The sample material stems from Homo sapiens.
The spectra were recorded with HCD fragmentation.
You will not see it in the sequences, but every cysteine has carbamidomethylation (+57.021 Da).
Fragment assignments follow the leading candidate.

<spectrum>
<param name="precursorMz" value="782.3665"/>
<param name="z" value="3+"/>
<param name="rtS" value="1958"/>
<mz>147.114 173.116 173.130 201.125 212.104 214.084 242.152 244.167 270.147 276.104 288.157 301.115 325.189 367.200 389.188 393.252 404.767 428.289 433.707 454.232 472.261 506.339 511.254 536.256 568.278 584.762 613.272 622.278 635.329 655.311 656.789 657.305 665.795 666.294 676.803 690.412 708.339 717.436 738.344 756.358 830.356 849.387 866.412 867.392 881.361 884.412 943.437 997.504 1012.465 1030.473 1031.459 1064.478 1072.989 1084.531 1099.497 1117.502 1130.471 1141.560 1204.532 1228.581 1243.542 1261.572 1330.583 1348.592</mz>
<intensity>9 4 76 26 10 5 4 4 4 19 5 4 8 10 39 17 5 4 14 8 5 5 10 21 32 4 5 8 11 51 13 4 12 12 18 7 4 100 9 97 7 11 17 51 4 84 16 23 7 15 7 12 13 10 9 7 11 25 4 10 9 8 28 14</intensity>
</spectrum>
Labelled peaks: 147.11 is y1+ +K, 367.20 is y3+ +GY, 454.23 is y4+ +S, 511.25 is y5+ +G, 568.28 is y6+ +G, 655.31 is y7+ +S, 756.36 is y8+ +T, 884.41 is y9+ +Q, 997.50 is y10+ +I, 1084.53 is y11+ +S, 1141.56 is y12+ +G, 1228.58 is y13+ +S, 1072.99 is y23++, 201.13 is b2+ +SI, 288.16 is b3+ +S, 943.44 is b10+, 1030.47 is b11+ +S, 1117.50 is b12+ +S, 1204.53 is b13+ +S, 1261.57 is b14+ +G, 1348.59 is b15+ +S, 738.34 is y8-H2O+, 866.41 is y9-H2O+, 867.39 is y9-NH3+, 433.71 is y9-H2O++, 1064.48 is y23-NH3++, 270.15 is b3-H2O+, 1012.47 is b11-H2O+, 1099.50 is b12-H2O+, 1243.54 is b14-H2O+, 622.28 is b14-H2O++, 1330.58 is b15-H2O+, 665.80 is b15-H2O++, 173.13 is a2+, 242.15 is int. IQ, 276.10 is int. SGM, 666.29 is b15-H2O++ iso1
Peptide call: SISVSHSGMGSSSGSIQTSGGSGYK
Estimated confidence: firm, 99%
Modifications: none
Intensity explained: 69%
Source protein: Keratin, type II cytoskeletal 2 oral (KRT76, Q01546)
Protein positions: 590-614
Taxon: Homo sapiens